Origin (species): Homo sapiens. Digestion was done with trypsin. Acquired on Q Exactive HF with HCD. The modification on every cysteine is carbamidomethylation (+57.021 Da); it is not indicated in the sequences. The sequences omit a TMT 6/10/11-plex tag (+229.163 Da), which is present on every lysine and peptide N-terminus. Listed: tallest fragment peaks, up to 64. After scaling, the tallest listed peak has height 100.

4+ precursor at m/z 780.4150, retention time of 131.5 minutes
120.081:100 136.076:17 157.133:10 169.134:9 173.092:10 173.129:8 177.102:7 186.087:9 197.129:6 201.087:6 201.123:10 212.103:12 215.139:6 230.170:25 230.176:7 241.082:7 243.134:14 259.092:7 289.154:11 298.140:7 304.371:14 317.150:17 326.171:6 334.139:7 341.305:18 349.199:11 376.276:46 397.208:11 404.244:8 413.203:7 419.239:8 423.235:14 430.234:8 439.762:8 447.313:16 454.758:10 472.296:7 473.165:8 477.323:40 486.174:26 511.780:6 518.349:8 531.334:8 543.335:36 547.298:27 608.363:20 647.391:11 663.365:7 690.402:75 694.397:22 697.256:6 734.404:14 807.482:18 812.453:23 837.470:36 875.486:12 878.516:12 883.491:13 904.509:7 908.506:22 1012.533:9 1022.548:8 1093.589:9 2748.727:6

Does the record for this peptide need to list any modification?
Nope.

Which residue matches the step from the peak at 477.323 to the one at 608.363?
The two peaks differ by 131.040; this matches methionine (M), residue mass 131.040.

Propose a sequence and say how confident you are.
ELAFFANALEEVSIETIEAGFMTK [very high, 99%]

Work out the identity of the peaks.
imm F: 120.081
int EA-CO: 173.092
int SI-CO: 173.129
int AN: 186.087
int TI-H2O: 197.129
int EA: 201.087
int SI: 201.123
int TI: 215.139
intact tag: 230.170
int EE-H2O: 241.082
int LE: 243.134
int EE: 259.092
y1+: 376.276
b2+: 472.296
y2+: 477.323
b3+: 543.335
y3+: 608.363
b4+: 690.402
y5+: 812.453
b5+: 837.470
y6+: 883.491
b6+: 908.506
y7+: 1012.533
b7+: 1022.548
b8+: 1093.589